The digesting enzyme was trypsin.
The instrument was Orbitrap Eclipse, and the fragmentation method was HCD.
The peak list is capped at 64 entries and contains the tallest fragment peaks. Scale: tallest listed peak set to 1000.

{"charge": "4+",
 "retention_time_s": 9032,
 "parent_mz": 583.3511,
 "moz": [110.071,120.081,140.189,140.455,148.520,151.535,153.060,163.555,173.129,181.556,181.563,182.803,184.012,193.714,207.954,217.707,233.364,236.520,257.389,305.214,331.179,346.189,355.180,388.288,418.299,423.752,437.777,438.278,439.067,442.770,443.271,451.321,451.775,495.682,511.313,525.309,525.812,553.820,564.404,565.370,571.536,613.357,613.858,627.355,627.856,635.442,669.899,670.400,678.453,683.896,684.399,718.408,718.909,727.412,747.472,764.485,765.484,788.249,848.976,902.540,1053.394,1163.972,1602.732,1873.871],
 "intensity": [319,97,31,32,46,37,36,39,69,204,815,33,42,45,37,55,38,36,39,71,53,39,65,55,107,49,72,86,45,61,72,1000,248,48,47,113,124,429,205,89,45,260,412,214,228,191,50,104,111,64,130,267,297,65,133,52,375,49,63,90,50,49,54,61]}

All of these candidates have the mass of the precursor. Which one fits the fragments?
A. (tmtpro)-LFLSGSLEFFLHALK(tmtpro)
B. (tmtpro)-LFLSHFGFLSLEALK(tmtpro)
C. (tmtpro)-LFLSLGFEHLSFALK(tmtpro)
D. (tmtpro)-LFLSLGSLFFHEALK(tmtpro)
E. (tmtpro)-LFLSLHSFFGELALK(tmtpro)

B, sequence (tmtpro)-LFLSHFGFLSLEALK(tmtpro).

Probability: 99%
Fragment ions: 110.071 imm. H; 120.081 imm. F; 305.214 intact tag; 418.299 b(1); 442.770 b(5)-H2O++; 451.321 y(1); 451.775 b(5)++; 525.309 b(6)++; 525.812 b(6)++ isotope; 553.820 b(7)++; 564.404 y(2); 565.370 b(2); 627.355 b(8)++; 627.856 b(8)++ isotope; 635.442 y(3); 678.453 b(3); 683.896 b(9)++; 718.408 b(10)-H2O++; 718.909 b(10)-H2O++ isotope; 727.412 b(10)++; 747.472 b(4)-H2O; 764.485 y(4); 765.484 b(4); 902.540 b(5)